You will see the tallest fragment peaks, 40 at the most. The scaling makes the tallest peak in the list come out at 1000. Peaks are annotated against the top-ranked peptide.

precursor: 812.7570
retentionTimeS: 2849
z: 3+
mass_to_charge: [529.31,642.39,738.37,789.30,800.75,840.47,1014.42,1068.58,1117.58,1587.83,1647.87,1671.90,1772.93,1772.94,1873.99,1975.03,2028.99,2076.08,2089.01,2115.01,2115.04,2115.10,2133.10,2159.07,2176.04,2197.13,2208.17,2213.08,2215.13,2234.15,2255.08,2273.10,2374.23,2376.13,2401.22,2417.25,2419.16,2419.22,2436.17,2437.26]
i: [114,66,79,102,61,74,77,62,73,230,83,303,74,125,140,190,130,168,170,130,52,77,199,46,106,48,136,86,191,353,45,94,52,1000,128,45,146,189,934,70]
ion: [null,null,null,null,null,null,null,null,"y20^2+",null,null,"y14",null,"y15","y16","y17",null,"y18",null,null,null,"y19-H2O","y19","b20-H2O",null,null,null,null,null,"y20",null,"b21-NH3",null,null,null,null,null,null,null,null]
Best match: TTTGTTTTPGAYVYPDRFFVLK
Confidence in the match: strong
Modifications: none; Error: +4.9 ppm; Bond coverage: 7 of 21; Source protein: HmuY protein (D1632_13140, A0A3M7L735); Precursor neutral mass: 2435.249 Da

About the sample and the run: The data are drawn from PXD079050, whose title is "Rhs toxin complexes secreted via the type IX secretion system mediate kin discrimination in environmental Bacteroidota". Sample source (organism): Chryseobacterium nematophagum. The sample: material: culture supernatant (secreted proteins); genotype: wild type; time: overnight culture; extract: TCA precipitation. Peptides were produced with trypsin as the protease. Measurements were performed with timsTOF HT as the instrument.